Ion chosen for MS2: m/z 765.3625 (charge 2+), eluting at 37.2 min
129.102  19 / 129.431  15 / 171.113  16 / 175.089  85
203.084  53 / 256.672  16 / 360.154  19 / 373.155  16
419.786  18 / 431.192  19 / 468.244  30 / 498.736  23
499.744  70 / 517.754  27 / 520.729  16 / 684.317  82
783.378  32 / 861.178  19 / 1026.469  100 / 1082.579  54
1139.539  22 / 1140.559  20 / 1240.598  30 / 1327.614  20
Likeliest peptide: MASTLNEVSEGYTK
Confidence: high
PTMs: none
Formula: C64H104N16O25S
Protein: Putative methyltransferase YGR283C (YGR283C, P53336)
Residues: 224-237
Taxon: Saccharomyces cerevisiae
Precursor neutral mass: 1528.710 Da
Order not fixed by the main ion series: M1-A2, N6-E7, S9-E10, G11-K14
Ion assignments: y4 468.244, y6 684.317, y7 783.378, y9 1026.469, y10 1139.539, y11 1240.598, y12 1327.614, b2 203.084, y1-H2O 129.102, b4-H2O 373.155, a2 175.089

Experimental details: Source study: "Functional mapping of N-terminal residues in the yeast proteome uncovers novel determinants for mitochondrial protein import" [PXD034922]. Organism of origin: Saccharomyces cerevisiae. Sample details: strain: BY4741; material: cells; genotype: NAT3-protein A tagged; treatment: bait Nat3p (NatB); extract: IgG affinity purification of translating ribosomes (sel-TRAP). Digestion was done with trypsin. Instrument = Q Exactive; fragmentation = HCD.